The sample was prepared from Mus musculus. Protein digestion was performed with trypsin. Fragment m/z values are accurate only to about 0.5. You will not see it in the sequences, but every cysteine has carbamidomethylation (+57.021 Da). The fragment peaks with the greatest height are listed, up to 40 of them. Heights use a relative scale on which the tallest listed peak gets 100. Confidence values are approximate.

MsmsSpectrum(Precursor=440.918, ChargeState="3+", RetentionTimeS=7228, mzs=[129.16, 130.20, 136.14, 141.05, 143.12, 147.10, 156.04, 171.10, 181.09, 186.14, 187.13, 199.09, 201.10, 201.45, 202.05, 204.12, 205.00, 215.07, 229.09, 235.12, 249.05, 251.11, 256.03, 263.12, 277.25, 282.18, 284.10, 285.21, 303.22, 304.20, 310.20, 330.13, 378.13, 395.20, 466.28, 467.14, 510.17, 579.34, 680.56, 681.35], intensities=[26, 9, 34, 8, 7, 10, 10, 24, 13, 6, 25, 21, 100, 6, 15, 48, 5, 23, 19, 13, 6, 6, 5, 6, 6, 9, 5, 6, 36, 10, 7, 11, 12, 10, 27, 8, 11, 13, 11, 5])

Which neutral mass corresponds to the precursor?
Using (m/z − 1.00728) × 3, the mass is 1319.732 Da.

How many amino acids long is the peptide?
12 residues.

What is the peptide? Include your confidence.
DITPTLTLYVGK
Probability: 99%
Other contenders: none close

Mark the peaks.
y1-H2O (129.16) | imm Y (136.14) | y1 (147.10) | y2-H2O (186.14) | y2-NH3 (187.13) | a2 (201.10) | y2 (204.12) | b2 (229.09) | y3-H2O (285.21) | y3 (303.22) | b3 (330.13) | y4 (466.28) | y4 isotope (467.14) | b5-H2O or b9²⁺ (510.17) | y5 (579.34)

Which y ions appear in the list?
y1, y2, y3, y4 and y5.